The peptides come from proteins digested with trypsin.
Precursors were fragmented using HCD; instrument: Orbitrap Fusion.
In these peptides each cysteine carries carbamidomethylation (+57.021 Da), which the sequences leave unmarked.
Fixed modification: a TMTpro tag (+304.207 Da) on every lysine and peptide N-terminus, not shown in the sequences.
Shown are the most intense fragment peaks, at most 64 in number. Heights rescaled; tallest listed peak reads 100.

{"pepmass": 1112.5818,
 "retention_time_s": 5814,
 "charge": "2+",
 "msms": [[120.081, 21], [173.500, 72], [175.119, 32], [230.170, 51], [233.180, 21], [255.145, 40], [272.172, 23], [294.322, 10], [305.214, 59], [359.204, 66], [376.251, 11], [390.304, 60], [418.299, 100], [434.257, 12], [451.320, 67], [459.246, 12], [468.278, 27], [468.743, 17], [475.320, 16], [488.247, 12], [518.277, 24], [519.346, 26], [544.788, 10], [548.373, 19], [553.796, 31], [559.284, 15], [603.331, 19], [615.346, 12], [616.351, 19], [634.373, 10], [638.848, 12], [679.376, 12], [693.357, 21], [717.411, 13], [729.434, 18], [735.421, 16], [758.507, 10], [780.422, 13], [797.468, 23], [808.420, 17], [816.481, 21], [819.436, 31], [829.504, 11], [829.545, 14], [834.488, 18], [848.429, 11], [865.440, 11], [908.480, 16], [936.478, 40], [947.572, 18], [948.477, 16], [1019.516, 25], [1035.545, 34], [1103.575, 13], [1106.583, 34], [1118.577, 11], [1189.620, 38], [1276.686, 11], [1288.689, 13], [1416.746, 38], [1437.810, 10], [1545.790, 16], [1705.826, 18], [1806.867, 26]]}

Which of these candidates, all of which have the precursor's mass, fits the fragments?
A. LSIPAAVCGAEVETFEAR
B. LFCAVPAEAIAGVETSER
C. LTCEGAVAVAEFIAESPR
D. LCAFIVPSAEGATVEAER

Answer C: LTCEGAVAVAEFIAESPR. Matching b and y ions: 3 for A, 3 for B, 24 for C and 3 for D.

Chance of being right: 0.99
Ions assigned: 418.299 b1; 359.204 y3; 390.304 a1; 305.214 cleaved tag; 936.478 b6; 255.145 y2-NH3; 1189.620 y11; 1416.746 y14; 1106.583 b8; 1035.545 b7; 175.119 y1; 819.436 y7; 1806.867 y17; 519.346 b2; 1019.516 y9; 272.172 y2; 120.081 imm F; 1705.826 y16; 808.420 b4; 1545.790 y15; 948.477 y8; 908.480 a6; 559.284 y5; 1288.689 y12; 780.422 a4; 1103.575 precursor-H2O²⁺; 679.376 b3; 488.247 y4; 1118.577 y10; 1276.686 b10; 865.440 b5